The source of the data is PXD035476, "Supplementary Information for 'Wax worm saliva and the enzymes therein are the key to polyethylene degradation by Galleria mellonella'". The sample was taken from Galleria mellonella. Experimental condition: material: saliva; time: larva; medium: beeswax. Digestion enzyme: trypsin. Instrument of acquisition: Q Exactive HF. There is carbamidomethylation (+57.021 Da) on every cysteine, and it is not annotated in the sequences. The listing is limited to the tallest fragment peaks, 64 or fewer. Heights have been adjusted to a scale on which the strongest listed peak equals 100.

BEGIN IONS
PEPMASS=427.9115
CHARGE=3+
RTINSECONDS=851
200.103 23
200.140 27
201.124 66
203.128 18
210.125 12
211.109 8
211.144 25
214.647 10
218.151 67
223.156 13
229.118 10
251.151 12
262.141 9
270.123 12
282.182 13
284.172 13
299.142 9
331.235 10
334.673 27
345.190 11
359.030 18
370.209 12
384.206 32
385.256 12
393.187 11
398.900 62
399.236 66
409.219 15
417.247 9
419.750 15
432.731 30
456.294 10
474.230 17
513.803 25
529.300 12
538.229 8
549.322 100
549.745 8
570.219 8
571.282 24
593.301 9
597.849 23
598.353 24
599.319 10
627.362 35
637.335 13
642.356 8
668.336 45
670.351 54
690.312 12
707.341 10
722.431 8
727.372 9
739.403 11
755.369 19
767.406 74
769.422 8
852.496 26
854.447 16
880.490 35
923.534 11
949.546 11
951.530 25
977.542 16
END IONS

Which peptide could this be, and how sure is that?
SPAVRDEVPLAK
Chance of being right: 99%
Could also be: -

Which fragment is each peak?
y2: 218.15
y3: 331.24
y4(2+): 214.65
y9(2+): 513.80
y10(2+): 549.32
y11(2+): 597.85
y11(3+): 398.90
b7: 755.37
b8: 854.45
y2-H2O: 200.14
y2-NH3: 201.12
a7: 727.37
int. PLA: 282.18
int. PAVRDE: 668.34
y11(3+) 13C: 399.24
y11(2+) 13C: 598.35